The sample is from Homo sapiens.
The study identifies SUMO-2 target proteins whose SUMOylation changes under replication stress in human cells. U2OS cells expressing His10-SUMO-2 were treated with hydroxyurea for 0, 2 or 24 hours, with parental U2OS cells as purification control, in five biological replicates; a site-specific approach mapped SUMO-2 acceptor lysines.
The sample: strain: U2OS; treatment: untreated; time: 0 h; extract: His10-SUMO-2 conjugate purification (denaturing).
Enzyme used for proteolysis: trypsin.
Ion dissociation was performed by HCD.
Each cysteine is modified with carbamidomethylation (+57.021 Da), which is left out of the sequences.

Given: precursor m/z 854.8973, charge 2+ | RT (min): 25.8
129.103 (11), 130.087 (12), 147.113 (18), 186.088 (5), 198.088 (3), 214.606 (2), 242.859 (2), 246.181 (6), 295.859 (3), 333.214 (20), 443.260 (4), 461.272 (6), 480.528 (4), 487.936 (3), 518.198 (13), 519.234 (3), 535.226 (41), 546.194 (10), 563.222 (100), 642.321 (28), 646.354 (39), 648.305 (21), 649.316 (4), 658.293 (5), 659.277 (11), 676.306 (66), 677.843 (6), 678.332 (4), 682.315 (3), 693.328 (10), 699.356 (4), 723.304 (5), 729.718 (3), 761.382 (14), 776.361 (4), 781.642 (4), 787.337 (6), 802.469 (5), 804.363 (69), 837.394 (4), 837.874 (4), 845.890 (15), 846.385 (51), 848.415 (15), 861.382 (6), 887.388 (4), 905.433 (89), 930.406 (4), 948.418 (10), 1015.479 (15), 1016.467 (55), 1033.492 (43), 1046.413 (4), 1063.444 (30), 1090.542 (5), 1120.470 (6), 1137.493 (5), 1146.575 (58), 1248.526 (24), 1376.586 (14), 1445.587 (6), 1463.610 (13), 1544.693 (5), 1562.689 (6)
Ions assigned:
147.113  y1
246.181  y2
333.214  y3
461.272  y4
646.354  y6
761.382  y7
848.415  y8
905.433  y9
1033.492  y10
1146.575  y11
642.321  y12^2
563.222  b5
676.306  b6
804.363  b7
861.382  b8
948.418  b9
1063.444  b10
1120.470  b11
1248.526  b12
1376.586  b13
1463.610  b14
1562.689  b15
129.103  y1-H2O
130.087  y1-NH3
443.260  y4-H2O
1015.479  y10-H2O
1016.467  y10-NH3
546.194  b5-NH3
658.293  b6-H2O
659.277  b6-NH3
787.337  b7-NH3
930.406  b9-H2O
1046.413  b10-NH3
723.304  b14-H2O^2
535.226  a5
845.890  p-H2O^2
846.385  p-NH3^2
186.088  int AN
Putative peptide: (pyro)-QEANHLQGSDGQQSVK
Confidence: very strong, 99%
Other possibilities: none close
Modified residues: cyclisation to pyroglutamate on the N-terminus | Molecular formula: C69H109N23O28 | Calculated mass: 1707.7812 Da | Cleavages seen: 12 of 15 | From protein: Zinc finger transcription factor Trps1 (TRPS1, Q9UHF7) | Measured neutral mass: 1707.780 Da | Residues whose order the peaks leave open: Q1-N4